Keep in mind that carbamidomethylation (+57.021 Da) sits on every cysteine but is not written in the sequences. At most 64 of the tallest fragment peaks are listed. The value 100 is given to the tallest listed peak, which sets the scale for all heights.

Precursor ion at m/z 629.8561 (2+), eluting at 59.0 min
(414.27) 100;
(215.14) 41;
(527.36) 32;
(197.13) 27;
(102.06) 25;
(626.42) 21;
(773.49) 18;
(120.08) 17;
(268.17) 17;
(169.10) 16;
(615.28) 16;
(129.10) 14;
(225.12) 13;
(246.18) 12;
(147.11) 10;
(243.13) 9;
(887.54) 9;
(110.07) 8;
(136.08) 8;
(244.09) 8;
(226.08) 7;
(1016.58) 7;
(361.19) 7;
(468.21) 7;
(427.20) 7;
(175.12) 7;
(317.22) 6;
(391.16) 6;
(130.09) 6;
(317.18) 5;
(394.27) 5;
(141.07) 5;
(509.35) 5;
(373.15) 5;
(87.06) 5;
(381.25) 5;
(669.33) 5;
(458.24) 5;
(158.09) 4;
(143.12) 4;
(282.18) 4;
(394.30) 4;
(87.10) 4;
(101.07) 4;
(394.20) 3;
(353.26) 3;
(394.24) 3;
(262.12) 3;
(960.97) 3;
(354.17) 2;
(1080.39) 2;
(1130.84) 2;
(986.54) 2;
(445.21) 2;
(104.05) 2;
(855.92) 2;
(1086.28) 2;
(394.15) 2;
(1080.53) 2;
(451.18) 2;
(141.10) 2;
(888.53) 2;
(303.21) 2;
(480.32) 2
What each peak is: 147.11 = y1 +K | 246.18 = y2 +V | 317.22 = y3 +A | 414.27 = y4 +P | 527.36 = y5 +L | 626.42 = y6 +V | 773.49 = y7 +F | 887.54 = y8 +N | 1016.58 = y9 +E | 243.13 = b2 +EL | 129.10 = y1-H2O | 130.09 = y1-NH3 | 225.12 = b2-H2O | 354.17 = b3-H2O | 468.21 = b4-H2O | 615.28 = b5-H2O | 102.06 = a1 | 215.14 = a2 | 141.10 = internal PA-CO | 169.10 = internal PA | 226.08 = internal EN-H2O | 244.09 = internal EN | 262.12 = internal NF | 268.17 = internal PAV | 282.18 = internal LPA | 361.19 = internal NFV | 373.15 = internal ENF-H2O | 381.25 = internal VLPA | 391.16 = internal ENF | 87.06 = imm N | 120.08 = imm F
Sequence: ELENFVLPAVK
Confidence in the match: high, 99%
Next best: n/a
Mods: none; Precursor mass error: +0.6 ppm; Share of listed intensity explained: 75%; Source protein: guanylate kinase (A0A5K4F2K4); Organism: Schistosoma mansoni; Measured neutral mass: 1257.698 Da

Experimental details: The sample was obtained from Schistosoma mansoni. Recorded for this sample: material: esophageal fragment; time: adult, 45 days after mouse infection. Protein digestion was performed with trypsin.